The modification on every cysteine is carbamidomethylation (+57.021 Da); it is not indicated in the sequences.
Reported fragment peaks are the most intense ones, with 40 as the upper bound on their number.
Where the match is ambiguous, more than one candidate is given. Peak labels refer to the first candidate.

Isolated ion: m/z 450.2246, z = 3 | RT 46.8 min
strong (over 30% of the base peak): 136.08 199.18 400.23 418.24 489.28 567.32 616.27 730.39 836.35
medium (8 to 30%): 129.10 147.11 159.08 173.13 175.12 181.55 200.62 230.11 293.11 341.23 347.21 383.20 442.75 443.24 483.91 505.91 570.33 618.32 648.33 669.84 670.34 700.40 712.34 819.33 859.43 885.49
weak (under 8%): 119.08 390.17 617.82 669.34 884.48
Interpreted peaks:
y1 +R 175.12
y3 +PQ 400.23
y3^2+ 200.62
y5 +GI 570.33
b5 616.27
b7 +YG 836.35
y3-NH3 383.20
b7-NH3 819.33
immonium Y 136.08
Interpretation: RDETNYGIPQR - 0.99
Calculated monoisotopic mass: 1347.6531 Da
Matched intensity: 39%
Cleavages seen: 5 of 10
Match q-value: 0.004
Protein: Small ribosomal subunit protein RACK1 (Rack1, P68040)
Residues: 47-57
Neutral mass: 1347.652 Da
Peptide ends: one end was not made by the enzyme
Residues whose order the peaks leave open: R1-N5, P9-Q10

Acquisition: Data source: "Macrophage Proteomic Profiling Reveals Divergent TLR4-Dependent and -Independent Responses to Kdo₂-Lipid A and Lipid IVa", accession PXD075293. Sample from Mus musculus. Conditions of this sample: strain: immortalized bone-marrow-derived macrophages (iBMDM); material: cells; genotype: AOAH knockout; treatment: Pam3CSK4 priming then transfected Kdo2-lipid A (double stimulation); time: 6 h priming then 24 h transfection. Protein cleavage by trypsin. Spectra were recorded on LTQ Orbitrap Elite using HCD fragmentation.